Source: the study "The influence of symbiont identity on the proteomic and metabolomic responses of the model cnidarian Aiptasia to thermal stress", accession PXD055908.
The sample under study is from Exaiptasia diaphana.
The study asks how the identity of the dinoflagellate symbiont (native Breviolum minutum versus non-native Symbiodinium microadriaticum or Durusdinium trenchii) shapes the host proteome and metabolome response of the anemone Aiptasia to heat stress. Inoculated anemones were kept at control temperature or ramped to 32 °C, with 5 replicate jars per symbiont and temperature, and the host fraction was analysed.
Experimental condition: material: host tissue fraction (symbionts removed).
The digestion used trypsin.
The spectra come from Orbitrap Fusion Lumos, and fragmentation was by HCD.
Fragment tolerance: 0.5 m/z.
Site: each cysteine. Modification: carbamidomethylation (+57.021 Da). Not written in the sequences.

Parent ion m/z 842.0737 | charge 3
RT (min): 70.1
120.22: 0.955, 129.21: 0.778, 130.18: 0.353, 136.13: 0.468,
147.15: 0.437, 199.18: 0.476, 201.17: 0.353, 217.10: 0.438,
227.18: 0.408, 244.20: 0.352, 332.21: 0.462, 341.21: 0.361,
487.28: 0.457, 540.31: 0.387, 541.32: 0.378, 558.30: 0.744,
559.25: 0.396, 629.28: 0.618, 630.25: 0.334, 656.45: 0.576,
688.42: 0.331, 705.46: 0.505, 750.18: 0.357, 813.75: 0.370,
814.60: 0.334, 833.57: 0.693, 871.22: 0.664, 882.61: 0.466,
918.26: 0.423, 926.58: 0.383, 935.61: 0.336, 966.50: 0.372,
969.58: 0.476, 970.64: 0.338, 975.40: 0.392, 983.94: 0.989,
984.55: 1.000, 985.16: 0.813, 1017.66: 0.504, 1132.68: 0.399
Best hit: EPTDDPENEAFFDALKSGTSLLK
Estimated probability: 99%
Mods: none
Elemental formula: C111H170N26O41
Bonds covered: 9 of 22
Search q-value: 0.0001
Protein: dCMP deaminase (A0A913Y3D2)
Taxon: Exaiptasia diaphana
Order not shown by the fragments: E1-P2, T3-D5, N8-F12, A14-L15, S17-L22
Fragment ions:
120.22: 0.955 <immonium F>, 129.21: 0.778 <unassigned>, 130.18: 0.353 <unassigned>, 136.13: 0.468 <unassigned>,
147.15: 0.437 <y1>, 199.18: 0.476 <a2>, 201.17: 0.353 <unassigned>, 217.10: 0.438 <unassigned>,
227.18: 0.408 <b2>, 244.20: 0.352 <unassigned>, 332.21: 0.462 <unassigned>, 341.21: 0.361 <unassigned>,
487.28: 0.457 <unassigned>, 540.31: 0.387 <unassigned>, 541.32: 0.378 <unassigned>, 558.30: 0.744 <b5>,
559.25: 0.396 <unassigned>, 629.28: 0.618 <unassigned>, 630.25: 0.334 <unassigned>, 656.45: 0.576 <y18^3>,
688.42: 0.331 <unassigned>, 705.46: 0.505 <y7>, 750.18: 0.357 <unassigned>, 813.75: 0.370 <unassigned>,
814.60: 0.334 <unassigned>, 833.57: 0.693 <y8>, 871.22: 0.664 <y16^2>, 882.61: 0.466 <unassigned>,
918.26: 0.423 <unassigned>, 926.58: 0.383 <unassigned>, 935.61: 0.336 <y17^2>, 966.50: 0.372 <unassigned>,
969.58: 0.476 <unassigned>, 970.64: 0.338 <unassigned>, 975.40: 0.392 <unassigned>, 983.94: 0.989 <y18^2>,
984.55: 1.000 <unassigned>, 985.16: 0.813 <unassigned>, 1017.66: 0.504 <y10>, 1132.68: 0.399 <y11>